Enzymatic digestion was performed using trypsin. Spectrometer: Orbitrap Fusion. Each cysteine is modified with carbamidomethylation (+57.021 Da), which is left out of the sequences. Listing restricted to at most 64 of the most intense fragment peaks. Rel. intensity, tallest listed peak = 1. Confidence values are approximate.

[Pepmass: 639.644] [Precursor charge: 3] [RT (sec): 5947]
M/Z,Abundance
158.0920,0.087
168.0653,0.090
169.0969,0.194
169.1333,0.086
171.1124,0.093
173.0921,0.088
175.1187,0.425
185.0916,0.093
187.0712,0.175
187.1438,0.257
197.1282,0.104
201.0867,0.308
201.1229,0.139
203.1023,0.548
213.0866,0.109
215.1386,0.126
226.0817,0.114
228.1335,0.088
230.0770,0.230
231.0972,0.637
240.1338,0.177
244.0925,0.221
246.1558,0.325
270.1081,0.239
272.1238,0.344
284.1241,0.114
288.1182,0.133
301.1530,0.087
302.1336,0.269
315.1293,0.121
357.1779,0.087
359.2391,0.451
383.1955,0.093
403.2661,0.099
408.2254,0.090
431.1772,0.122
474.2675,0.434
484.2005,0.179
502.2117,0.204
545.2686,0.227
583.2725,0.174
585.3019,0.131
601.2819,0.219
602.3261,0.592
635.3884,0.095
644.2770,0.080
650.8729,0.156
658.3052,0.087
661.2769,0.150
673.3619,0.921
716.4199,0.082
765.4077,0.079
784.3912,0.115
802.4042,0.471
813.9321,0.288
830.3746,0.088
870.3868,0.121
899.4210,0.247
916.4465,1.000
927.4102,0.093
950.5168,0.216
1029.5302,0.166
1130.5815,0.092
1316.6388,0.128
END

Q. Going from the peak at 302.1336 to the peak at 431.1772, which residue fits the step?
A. A gap of 129.0436 fits glutamate (E), residue mass 129.0426.

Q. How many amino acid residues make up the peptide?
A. Its length is 18 residues.

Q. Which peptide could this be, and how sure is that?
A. TEAEAVGETLNEAQDLAR [99%]

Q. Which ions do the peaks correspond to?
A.
m/z 158.0920: y1-NH3
m/z 171.1124: internal AV
m/z 173.0921: internal EA-CO
m/z 175.1187: y1
m/z 187.0712: internal GE
m/z 187.1438: internal TL-CO
m/z 197.1282: internal TL-H2O
m/z 201.0867: internal EA
m/z 203.1023: a2
m/z 213.0866: b2-H2O
m/z 215.1386: internal TL
m/z 226.0817: internal NE-H2O
m/z 228.1335: internal LN
m/z 231.0972: b2
m/z 244.0925: internal NE
m/z 246.1558: y2
m/z 270.1081: internal GET-H2O
m/z 272.1238: internal AEA
m/z 284.1241: b3-H2O
m/z 288.1182: internal GET
m/z 302.1336: b3
m/z 315.1293: internal NEA
m/z 357.1779: internal LNE
m/z 359.2391: y3
m/z 431.1772: b4
m/z 474.2675: y4
m/z 484.2005: b5-H2O
m/z 502.2117: b5
m/z 583.2725: b6-H2O
m/z 585.3019: y5-NH3
m/z 601.2819: b6
m/z 602.3261: y5
m/z 658.3052: b7
m/z 673.3619: y6
m/z 784.3912: y7-H2O
m/z 802.4042: y7
m/z 870.3868: b9-H2O
m/z 899.4210: y8-NH3
m/z 916.4465: y8
m/z 1029.5302: y9
m/z 1130.5815: y10
m/z 1316.6388: y12

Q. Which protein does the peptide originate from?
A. Phasin domain-containing protein (SPO0412, Q5LWD0, Ruegeria pomeroyi), residues 127 to 144.

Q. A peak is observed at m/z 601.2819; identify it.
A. The ion b6 gives the peak at m/z 601.2819; it corresponds to the first 6 residues (TEAEAV), charge 1+.